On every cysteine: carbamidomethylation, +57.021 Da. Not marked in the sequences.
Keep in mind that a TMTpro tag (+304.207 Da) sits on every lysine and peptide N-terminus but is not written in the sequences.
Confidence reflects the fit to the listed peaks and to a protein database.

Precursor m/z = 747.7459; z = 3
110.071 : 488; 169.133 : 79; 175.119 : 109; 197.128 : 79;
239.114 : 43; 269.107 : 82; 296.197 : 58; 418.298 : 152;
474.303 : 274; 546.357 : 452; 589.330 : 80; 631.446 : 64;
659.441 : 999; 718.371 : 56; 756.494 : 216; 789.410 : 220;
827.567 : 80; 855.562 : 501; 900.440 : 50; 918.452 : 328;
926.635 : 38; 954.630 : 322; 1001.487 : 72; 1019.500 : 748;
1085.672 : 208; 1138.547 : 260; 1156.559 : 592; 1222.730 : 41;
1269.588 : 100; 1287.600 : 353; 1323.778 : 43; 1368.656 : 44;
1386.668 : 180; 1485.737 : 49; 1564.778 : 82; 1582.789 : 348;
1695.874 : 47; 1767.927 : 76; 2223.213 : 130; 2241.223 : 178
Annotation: {"175.119": "y1 +R", "474.303": "y4 +VSL", "589.330": "y5 +D", "718.371": "y6 +E", "789.410": "y7 +A", "918.452": "y8 +E", "1019.500": "y9 +T", "1156.559": "y10 +H", "1287.600": "y11 +M", "1386.668": "y12 +V", "1485.737": "y13 +V", "1582.789": "y14 +P", "1695.874": "y15 +L", "418.298": "b1 +I", "546.357": "b2 +Q", "659.441": "b3 +L", "756.494": "b4 +P", "855.562": "b5 +V", "954.630": "b6 +V", "1085.672": "b7 +M", "1222.730": "b8 +H", "1323.778": "b9 +T", "1767.927": "b13", "900.440": "y8-H2O", "1001.487": "y9-H2O", "1138.547": "y10-H2O", "1269.588": "y11-H2O", "1368.656": "y12-H2O", "1564.778": "y14-H2O", "631.446": "a3", "827.567": "a5", "926.635": "a6", "2241.223": "prec", "169.133": "internal PV-CO", "197.128": "internal PV", "239.114": "internal HT", "269.107": "internal MH", "296.197": "internal PVV", "110.071": "immonium H"}
Top candidate: IQLPVVMHTEAEDVSLR (confidence 99%)
Modifications: only the fixed ones | Elemental formula: C92[13C]7H166N24[15N]2O30S | Share of listed intensity explained: 98% | Bonds covered: 14 of 16 | Precursor neutral mass: 2240.216 Da

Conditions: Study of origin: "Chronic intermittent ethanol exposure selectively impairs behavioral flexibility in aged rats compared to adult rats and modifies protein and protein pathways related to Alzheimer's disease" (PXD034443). Material from Rattus norvegicus was analysed. Sample conditions: material: hippocampus; time: aged (70 weeks old at start); tmt mix: ethanol gavage and water gavage rats; fraction: 6. Peptides were produced with trypsin as the protease. MS used: Q Exactive HF.